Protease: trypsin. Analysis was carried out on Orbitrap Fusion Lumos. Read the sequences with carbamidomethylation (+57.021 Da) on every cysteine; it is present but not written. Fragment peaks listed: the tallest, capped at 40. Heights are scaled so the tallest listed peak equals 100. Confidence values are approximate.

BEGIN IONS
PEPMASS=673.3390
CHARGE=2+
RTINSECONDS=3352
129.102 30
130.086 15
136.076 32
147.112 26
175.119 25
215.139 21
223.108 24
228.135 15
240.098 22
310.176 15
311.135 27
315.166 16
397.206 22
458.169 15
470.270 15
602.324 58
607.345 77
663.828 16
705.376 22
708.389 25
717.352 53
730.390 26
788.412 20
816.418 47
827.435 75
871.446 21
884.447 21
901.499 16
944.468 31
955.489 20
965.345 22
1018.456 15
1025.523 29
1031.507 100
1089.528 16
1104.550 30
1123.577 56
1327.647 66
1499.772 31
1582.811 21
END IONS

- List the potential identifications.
  NSLSQVDGLQER (0.98)

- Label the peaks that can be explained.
  y9 1031.51
y5 602.32
y6 717.35
y7 816.42
y8 944.47
y1 175.12
b3 315.17
Probable second peptide in the scan: QQAM[+15.9949]YTPLSYK, charge 2, m/z 673.33; its peaks: y1 147.11, y2 310.18, y3 397.21, y5 607.35, y6 708.39, y9 1089.53